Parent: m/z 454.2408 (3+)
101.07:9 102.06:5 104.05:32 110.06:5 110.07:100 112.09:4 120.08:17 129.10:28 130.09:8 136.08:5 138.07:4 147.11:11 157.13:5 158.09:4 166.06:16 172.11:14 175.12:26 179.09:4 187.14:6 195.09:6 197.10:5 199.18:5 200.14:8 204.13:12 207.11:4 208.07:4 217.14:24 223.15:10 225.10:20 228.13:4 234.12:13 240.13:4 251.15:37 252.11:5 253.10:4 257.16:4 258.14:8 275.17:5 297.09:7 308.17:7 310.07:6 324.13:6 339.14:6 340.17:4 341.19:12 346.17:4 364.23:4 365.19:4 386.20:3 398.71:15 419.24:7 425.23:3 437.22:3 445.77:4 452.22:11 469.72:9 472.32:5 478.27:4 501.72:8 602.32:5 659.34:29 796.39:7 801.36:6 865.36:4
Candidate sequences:
* SHNLIHGGGAIER (confidence 0.99)
Modified residues: none | Chemical formula: C57H93N21O18 | Monoisotopic mass: 1359.7007 Da | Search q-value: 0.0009 | Protein's organism: Nitrospira moscoviensis | Neutral mass: 1359.701 Da | Order not shown by the fragments: A10-E12
Labelled peaks:
imm E: 102.06
imm H: 110.07
imm R-NH3: 112.09
y1-NH3: 158.09
y1: 175.12
a2: 197.10
b2: 225.10
int. HGG: 252.11
int. IHG: 308.17
b3: 339.14
int. LIH: 364.23
int. HNL: 365.19
y8^2: 398.71
y12^3: 425.23
b9^2: 437.22
b4: 452.22
int. HNLI: 478.27
y6: 602.32
y7: 659.34
y8: 796.39

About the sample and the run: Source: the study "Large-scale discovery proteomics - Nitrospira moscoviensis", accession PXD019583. Species of origin: Nitrospira moscoviensis. The sample: run type: fraction series; strain: M-1; genome: NZ_CP011801.1; material: cells; medium: NOB mineral salts medium with nitrite; setting: membrane bioreactor, steady state; extract: soluble protein fraction, high pH reversed-phase fractionated; fraction: high pH fraction 3. Proteolysis was carried out with trypsin. Instrument | Q Exactive.